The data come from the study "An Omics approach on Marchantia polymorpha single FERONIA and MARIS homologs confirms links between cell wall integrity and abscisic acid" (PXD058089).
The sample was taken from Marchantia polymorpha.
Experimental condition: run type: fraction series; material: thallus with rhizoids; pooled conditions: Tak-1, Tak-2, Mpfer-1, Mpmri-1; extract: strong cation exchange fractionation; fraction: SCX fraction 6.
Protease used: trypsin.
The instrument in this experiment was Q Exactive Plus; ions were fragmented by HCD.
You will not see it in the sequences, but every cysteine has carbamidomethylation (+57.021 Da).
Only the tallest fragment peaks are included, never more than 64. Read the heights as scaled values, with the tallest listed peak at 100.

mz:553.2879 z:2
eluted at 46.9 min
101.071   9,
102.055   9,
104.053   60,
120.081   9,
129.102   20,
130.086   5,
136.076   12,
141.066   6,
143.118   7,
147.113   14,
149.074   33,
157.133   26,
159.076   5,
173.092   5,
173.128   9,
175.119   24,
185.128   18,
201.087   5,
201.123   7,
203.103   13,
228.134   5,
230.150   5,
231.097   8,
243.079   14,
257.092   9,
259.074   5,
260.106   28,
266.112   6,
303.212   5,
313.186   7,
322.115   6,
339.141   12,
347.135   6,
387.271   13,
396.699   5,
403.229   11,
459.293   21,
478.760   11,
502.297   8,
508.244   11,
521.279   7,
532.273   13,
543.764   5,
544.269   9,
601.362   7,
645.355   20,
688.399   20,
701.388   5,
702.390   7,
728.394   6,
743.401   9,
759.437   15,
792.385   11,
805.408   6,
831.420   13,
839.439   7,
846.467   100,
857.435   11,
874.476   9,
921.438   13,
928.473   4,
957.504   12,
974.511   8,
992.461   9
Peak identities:
mz,ion
846.467,y8
104.053,Imm-M
260.106,b2
175.119,y1
688.399,y6
759.437,y7
243.079,b2-17
387.271,y3
957.504,y9-17
478.760,y9-18^2
101.071,Imm-Q
502.297,y4
601.362,y5
347.135,b3
Candidate sequences: {"MQSASVDVIR": "99%"}
Modifications: none
Formula: C45H80N14O16S
Error: +1.4 ppm
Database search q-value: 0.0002